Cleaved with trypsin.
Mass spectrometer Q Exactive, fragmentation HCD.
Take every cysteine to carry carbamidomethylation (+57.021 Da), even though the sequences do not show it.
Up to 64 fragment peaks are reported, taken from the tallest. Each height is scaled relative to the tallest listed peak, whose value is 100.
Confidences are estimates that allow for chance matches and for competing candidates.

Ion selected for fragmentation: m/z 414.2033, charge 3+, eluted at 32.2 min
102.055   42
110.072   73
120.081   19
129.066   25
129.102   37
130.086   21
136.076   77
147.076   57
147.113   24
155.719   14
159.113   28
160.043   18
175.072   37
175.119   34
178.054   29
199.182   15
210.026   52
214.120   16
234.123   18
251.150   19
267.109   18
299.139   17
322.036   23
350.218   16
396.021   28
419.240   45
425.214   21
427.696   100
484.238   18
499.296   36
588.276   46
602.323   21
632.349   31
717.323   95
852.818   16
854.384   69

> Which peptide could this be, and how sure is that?
SSVIHEYYSR (prob. 99%)

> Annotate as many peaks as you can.
102.055  immonium E
110.072  immonium H
136.076  immonium Y
147.076  a2
175.072  b2
175.119  y1
251.150  int. IH
267.109  int. HE
350.218  int. VIH
425.214  y3
427.696  y6²⁺
484.238  y7²⁺
588.276  y4
717.323  y5
854.384  y6

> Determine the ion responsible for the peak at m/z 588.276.
Peak at m/z 588.276, assigned y4: the last 4 residues (YYSR), charge 1+.

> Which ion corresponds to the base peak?
The signal at m/z 427.696 corresponds to y6²⁺, namely the last 6 residues (HEYYSR), charge 2+.